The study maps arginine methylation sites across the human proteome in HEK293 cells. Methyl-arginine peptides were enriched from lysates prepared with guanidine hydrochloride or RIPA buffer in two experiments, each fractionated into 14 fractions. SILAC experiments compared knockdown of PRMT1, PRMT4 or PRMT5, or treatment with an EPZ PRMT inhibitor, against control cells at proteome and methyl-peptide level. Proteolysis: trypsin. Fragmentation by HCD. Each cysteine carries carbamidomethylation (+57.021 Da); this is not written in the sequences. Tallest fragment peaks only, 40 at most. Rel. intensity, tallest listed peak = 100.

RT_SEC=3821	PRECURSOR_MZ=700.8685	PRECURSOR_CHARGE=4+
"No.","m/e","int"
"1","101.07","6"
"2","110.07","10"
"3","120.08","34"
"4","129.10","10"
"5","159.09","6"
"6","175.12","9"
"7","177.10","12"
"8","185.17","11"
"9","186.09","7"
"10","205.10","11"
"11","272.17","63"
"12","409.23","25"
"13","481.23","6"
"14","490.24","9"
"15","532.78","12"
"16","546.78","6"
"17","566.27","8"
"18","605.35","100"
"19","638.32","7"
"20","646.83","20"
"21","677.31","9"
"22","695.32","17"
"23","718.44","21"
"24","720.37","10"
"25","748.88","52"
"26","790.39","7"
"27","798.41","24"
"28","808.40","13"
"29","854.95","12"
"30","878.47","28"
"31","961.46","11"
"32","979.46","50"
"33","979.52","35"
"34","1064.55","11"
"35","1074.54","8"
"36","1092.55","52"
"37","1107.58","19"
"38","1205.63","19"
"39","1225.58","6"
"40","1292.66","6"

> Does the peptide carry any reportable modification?
No.

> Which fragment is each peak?
175.12 [y1 +R], 272.17 [y2 +P], 409.23 [y3 +H], 605.35 [y5 +PV], 718.44 [y6 +L], 878.47 [y7 +C], 979.52 [y8 +T], 1107.58 [y9 +Q], 1292.66 [y11 +GQ], 646.83 [y11 2+], 720.37 [y12 2+ +F], 748.88 [y13 2+ +G], 798.41 [y14 2+ +V], 854.95 [y15 2+ +L], 566.27 [b4], 695.32 [b5 +E], 808.40 [b6 +I], 979.46 [b8 +NG], 490.24 [b8 2+], 1092.55 [b9 +L], 546.78 [b9 2+], 1205.63 [b10 +L], 638.32 [y11-NH3 2+], 677.31 [b5-H2O], 790.39 [b6-H2O], 961.46 [b8-H2O], 481.23 [b8-H2O 2+], 1074.54 [b9-H2O], 1064.55 [a9], 177.10 [internal-GF-CO], 186.09 [internal-GQ], 205.10 [internal-GF], 101.07 [immonium Q], 110.07 [immonium H], 120.08 [immonium F], 159.09 [immonium W]

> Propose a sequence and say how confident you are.
ELWHEINGLLVGFGQQTCLPVHPR
ID confidence: 0.99
Alternative assignments: nothing close

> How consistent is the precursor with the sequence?
Error +6.1 ppm vs. calculated m/z 700.8642.

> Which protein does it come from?
Endonuclease III-like protein 1 (NTHL1, P78549), residues 265 to 288.

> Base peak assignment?
m/z 605.35: y5, the last 5 residues (PVHPR), charge 1+.

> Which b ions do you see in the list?
b4, b5, b6, b8, b9 and b10.